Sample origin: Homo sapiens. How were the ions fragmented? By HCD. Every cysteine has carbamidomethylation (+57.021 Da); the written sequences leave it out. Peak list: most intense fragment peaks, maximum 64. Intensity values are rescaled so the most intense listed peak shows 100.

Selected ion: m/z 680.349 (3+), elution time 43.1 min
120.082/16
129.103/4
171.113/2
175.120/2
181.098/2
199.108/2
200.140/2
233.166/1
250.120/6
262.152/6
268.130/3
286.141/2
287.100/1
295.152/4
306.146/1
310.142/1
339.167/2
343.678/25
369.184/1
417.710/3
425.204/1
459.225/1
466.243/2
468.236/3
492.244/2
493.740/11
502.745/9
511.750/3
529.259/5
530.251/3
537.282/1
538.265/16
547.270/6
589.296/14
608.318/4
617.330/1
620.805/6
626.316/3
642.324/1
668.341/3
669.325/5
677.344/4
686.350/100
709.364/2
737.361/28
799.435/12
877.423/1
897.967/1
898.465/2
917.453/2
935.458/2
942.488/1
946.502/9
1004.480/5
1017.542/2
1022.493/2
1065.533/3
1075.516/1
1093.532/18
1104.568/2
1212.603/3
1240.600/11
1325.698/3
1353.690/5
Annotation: 175.120: y1; 262.152: y2; 492.244: y4; 589.296: y5; 295.152: y5^2; 686.350: y6; 343.678: y6^2; 799.435: y7; 946.502: y8; 1017.542: y9; 1104.568: y10; 466.243: b4; 537.282: b5; 608.318: b6; 737.361: b7; 369.184: b7^2; 417.710: b8^2; 935.458: b9; 468.236: b9^2; 1022.493: b10; 511.750: b10^2; 1093.532: b11; 547.270: b11^2; 1240.600: b12; 620.805: b12^2; 1353.690: b13; 677.344: b13^2; 668.341: y6-18; 669.325: y6-17; 917.453: b9-18; 459.225: b9-18^2; 1004.480: b10-18; 502.745: b10-18^2; 1075.516: b11-18; 538.265: b11-18^2; 709.364: a7; 1065.533: a11; 1212.603: a12; 1325.698: a13; 171.113: internal PT-28; 181.098: internal PT-18; 199.108: internal PT; 268.130: internal PTS-18; 286.141: internal PTS; 306.146: internal SAF; 310.142: internal PPD; 425.204: internal PPTE; 617.330: internal PTSAFL; 120.082: imm(F)
Putative peptide: RPPDAAEPTSAFLPPTESR, 99%
PTMs: none | Organism: Homo sapiens | Order not fixed by the main ion series: R1-D4, T16-E17